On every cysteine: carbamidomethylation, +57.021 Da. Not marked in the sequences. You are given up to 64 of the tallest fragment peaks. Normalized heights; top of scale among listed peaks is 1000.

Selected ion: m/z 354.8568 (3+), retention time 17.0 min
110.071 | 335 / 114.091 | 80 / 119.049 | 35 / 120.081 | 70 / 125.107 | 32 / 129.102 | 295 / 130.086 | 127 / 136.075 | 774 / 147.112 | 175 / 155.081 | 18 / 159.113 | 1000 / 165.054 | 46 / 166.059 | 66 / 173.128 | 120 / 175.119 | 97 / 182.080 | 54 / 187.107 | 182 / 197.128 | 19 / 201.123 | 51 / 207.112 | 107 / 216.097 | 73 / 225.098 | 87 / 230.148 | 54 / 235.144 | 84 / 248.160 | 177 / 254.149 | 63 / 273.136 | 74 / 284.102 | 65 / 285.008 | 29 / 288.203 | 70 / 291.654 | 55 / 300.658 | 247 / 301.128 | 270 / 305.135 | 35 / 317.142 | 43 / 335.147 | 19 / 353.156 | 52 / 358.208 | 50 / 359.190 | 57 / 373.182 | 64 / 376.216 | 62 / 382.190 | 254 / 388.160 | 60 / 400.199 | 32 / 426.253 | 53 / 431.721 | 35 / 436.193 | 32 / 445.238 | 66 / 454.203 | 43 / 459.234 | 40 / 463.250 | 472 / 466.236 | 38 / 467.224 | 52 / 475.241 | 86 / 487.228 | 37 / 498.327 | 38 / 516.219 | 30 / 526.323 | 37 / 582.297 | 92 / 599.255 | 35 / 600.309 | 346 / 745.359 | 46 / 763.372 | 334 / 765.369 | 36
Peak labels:
internal SV-CO: 159.11
imm Y: 136.08
b4: 463.25
b5: 600.31
imm H: 110.07
y6: 763.37
y1-H2O: 129.10
internal YH: 301.13
y6²⁺: 382.19
b5²⁺: 300.66
internal SV: 187.11
y2: 248.16
y1: 147.11
y1-NH3: 130.09
a2: 173.13
b5-H2O: 582.30
internal HS: 225.10
y8²⁺: 475.24
internal YH-CO: 273.14
internal SQ: 216.10
b4-H2O: 445.24
y6-H2O²⁺: 373.18
y3: 376.22
internal YHS: 388.16
y3-NH3: 359.19
b5-H2O²⁺: 291.65
y2-H2O: 230.15
internal HSQ: 353.16
b2: 201.12
y3-H2O: 358.21
y6-H2O: 745.36
internal HSQT: 454.20
internal SQT: 317.14
y8-H2O²⁺: 466.24
internal SVYH: 487.23
y7²⁺: 431.72
internal VYH: 400.20
internal YHSQ: 516.22
internal HSQ-H2O: 335.15
Ranked matches:
* LSVYHSQTK - 0.99
Precursor mass error: -1.9 ppm
Bonds covered: 8 of 8
Measured neutral mass: 1061.549 Da
Order not shown by the fragments: none

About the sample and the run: Digested with trypsin. Data acquired on Q Exactive.